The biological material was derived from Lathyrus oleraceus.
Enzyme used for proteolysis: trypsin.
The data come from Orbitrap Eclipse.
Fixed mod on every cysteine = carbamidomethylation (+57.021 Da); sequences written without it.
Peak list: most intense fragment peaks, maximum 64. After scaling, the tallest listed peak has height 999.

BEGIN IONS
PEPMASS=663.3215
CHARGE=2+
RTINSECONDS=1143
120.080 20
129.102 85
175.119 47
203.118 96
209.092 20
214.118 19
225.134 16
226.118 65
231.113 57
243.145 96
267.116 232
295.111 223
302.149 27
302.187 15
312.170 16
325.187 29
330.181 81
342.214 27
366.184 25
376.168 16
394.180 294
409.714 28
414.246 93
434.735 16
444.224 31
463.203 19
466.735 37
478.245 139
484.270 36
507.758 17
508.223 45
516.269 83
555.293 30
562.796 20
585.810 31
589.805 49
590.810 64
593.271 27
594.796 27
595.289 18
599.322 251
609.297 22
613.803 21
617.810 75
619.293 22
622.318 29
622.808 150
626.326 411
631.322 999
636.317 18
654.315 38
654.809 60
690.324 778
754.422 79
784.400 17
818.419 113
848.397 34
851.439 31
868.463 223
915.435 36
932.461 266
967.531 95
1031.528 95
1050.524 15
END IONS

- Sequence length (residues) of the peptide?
  Its length is 11 residues.

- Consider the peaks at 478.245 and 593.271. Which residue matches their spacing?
  Spacing 115.026 -> aspartate (D), residue mass 115.027.

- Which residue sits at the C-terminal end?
  That is arginine (R).

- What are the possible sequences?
  M[+15.9949]FVNKPDGM[+15.9949]VR (confidence 99%)

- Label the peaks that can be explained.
  y1 at 175.119, y4 at 478.245, y5 at 593.271, y6 at 690.324, y7 at 818.419, y7^2 at 409.714, y8 at 932.461, y8^2 at 466.735, y9 at 1031.528, y9^2 at 516.269, y10^2 at 589.805, b2 at 295.111, b3 at 394.180, b4 at 508.223, b5 at 636.317, b7 at 848.397, y4-CH4SO at 414.246, y6-CH4SO at 626.326, y7-CH4SO at 754.422, y8-CH4SO at 868.463, y8-NH3 at 915.435, y8-CH4SO^2 at 434.735, y9-CH4SO at 967.531, y9-CH4SO^2 at 484.270, y9-NH3^2 at 507.758, b2-CH4SO at 231.113, b3-CH4SO at 330.181, b3-H2O at 376.168, b4-CH4SO at 444.224, b5-NH3 at 619.293, b7-CH4SO at 784.400, a2 at 267.116, a3 at 366.184, parent-CH4SO^2 at 631.322, parent-H2O^2 at 654.315, parent-NH3^2 at 654.809, int(VN) at 214.118, int(NK) at 243.145, int(VNK) at 342.214, immonium F at 120.080

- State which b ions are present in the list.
  b2, b3, b4, b5 and b7.

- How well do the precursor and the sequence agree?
  The expected m/z is 663.3207, making the error +1.3 ppm.